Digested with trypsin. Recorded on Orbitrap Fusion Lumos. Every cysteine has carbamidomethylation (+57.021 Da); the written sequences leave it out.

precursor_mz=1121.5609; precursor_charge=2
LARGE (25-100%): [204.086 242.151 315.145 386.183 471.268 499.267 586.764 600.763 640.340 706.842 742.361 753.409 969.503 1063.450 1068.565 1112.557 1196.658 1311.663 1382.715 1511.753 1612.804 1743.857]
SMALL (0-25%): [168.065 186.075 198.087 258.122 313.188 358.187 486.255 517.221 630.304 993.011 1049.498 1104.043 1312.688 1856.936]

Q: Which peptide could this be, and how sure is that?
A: AWGAIMTEADKVSELHQEVK (prob. 99%)

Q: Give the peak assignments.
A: b3 (315.145), b4 (386.183), y15 (1743.857), y14 (1612.804), y8 (969.503), y5 (640.340), y10 (1196.658), y12 (1382.715), precursor-H2O²⁺ (1112.557), y9 (1068.565), y13 (1511.753), b5 (499.267), internal-GAI (242.151), a5 (471.268), y16 (1856.936), y4-NH3 (486.255), b6 (630.304), y18²⁺ (993.011), a4 (358.187), b2 (258.122)